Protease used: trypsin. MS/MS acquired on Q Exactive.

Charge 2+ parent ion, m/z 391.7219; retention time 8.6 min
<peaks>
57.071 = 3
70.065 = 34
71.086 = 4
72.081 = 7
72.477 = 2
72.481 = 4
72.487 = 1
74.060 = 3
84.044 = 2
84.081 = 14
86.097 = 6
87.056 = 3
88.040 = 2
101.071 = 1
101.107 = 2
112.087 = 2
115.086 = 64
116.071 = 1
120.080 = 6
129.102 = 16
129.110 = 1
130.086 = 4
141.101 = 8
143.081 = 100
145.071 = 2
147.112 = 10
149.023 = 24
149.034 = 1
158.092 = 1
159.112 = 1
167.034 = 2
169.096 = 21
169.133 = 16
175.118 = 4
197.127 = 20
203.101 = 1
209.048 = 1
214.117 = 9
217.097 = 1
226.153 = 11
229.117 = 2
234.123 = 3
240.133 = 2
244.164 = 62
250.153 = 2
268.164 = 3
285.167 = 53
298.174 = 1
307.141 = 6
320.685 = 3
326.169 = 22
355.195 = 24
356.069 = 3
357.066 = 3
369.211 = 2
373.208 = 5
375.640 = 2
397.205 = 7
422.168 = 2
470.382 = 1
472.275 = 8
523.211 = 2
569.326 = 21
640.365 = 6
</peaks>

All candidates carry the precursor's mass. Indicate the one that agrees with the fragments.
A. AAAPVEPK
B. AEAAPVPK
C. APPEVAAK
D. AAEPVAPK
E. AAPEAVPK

A
The matched b and y ions number 10 for A, 2 for B, 2 for C, 5 for D and 6 for E.

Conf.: 0.99
Peak annotations: 70.065: imm P, 72.081: imm V, 84.044: imm E-H2O, 84.081: imm K-NH3, 101.107: imm K, 115.086: a2, 129.102: y1-H2O, 130.086: y1-NH3, 141.101: int AP-CO, 143.081: b2, 147.112: y1, 169.096: int AP, 169.133: int PV-CO, 197.127: int PV, 214.117: b3, 226.153: y2-H2O, 229.117: int VE, 240.133: int AAP, 244.164: y2, 268.164: int APV, 285.167: y5++, 320.685: y6++, 326.169: int PVE, 355.195: y3-H2O, 373.208: y3, 397.205: int APVE, 472.275: y4, 569.326: y5, 640.365: y6